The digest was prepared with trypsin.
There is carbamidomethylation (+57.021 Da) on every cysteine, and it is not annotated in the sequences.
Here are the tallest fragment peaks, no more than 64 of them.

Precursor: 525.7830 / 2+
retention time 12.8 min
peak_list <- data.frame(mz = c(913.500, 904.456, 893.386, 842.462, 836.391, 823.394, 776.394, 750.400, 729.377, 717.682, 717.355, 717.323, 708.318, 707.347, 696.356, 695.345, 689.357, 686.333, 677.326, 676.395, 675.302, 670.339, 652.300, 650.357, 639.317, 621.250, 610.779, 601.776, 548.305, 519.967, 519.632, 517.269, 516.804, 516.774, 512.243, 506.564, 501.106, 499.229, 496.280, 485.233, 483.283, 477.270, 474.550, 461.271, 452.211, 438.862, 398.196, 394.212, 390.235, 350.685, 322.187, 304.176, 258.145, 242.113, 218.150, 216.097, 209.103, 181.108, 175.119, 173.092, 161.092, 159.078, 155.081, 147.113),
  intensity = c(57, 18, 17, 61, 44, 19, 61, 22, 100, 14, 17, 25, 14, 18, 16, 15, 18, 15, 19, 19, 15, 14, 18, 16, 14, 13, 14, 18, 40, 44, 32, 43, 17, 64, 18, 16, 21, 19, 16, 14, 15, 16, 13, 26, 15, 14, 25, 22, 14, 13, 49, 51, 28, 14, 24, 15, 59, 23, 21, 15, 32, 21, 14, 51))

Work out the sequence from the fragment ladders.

Taking the precursor at m/z 525.7830 with its charge of 2+, we get a neutral mass of 1049.551 Da.

With water plus a proton (19.018) as the starting point, the y ladder from the C-terminus reads:
y1 147.113: +128.095 = K
y? 729.377: +582.264 = a stretch of undetermined residues
y? 842.462: +113.085 = L/I
y? 913.500: +71.038 = A
Remaining mass between the last y ion and MH+: 137.06 = H

b ions read from the N-terminal end; the starting point is a proton (1.007):
b2 209.103: +208.096 = a gap that fits A + H (order open)
b3 322.187: +113.084 = L/I
b? 677.326: +355.139 = a stretch of undetermined residues
b? 776.394: +99.068 = V
b? 904.456: +128.062 = Q
Last b -> MH+ - H2O (whole peptide): 128.09 = K

Partial sequence: HAL<355.139>VQK. Leu and Ile weigh the same, so both are written L.

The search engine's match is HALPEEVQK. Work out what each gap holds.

Gap 355.139 -> PEE (355.138)
The whole peptide comes to 1049.551 Da, against 1049.551 measured.

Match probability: 99%
Fragment ions: y1 at 147.11, a2 at 181.11, b2 at 209.10, y2-NH3 at 258.15, b3-H2O at 304.18, b3 at 322.19, precursor-H2O^2+ at 516.77, precursor-NH3^2+ at 517.27, b6 at 677.33, y6 at 729.38, b7 at 776.39, y7 at 842.46, b8 at 904.46, y8 at 913.50